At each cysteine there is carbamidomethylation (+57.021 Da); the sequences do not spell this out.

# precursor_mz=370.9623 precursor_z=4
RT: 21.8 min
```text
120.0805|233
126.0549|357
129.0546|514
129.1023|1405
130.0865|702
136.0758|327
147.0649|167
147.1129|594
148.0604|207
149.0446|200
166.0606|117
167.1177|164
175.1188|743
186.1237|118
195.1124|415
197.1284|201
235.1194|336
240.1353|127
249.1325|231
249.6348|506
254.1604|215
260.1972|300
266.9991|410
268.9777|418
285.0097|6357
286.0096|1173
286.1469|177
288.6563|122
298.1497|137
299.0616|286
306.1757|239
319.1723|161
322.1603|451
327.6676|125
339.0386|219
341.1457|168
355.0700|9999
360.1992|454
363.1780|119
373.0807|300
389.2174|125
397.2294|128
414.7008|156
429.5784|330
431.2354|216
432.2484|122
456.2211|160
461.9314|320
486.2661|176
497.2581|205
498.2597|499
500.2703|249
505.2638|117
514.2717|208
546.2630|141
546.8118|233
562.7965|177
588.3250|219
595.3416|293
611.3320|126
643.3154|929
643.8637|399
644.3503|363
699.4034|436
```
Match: PPPPHQKPENVLK
Match probability: 90%
PTMs: none
Chemical formula: C68H109N19O18
Calculated mass: 1479.8198 Da
Intensity explained: 17%
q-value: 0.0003
Observed mass: 1479.820 Da
Fragment ions: 129.1023 [y1-18], 130.0865 [y1-17], 147.1129 [y1], 167.1177 [a2], 195.1124 [b2], 260.1972 [y2], 327.6676 [b6^2], 389.2174 [b4], 397.2294 [y10^3], 429.5784 [y11^3], 431.2354 [b8-18^2], 461.9314 [y12^3], 546.8118 [y9^2], 595.3416 [y10^2], 643.8637 [y11^2], 699.4034 [y6]

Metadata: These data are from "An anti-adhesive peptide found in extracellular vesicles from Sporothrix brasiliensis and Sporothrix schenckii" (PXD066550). The sample was obtained from Sporothrix sp. Protease: trypsin. These are HCD spectra acquired on Orbitrap Exploris 480.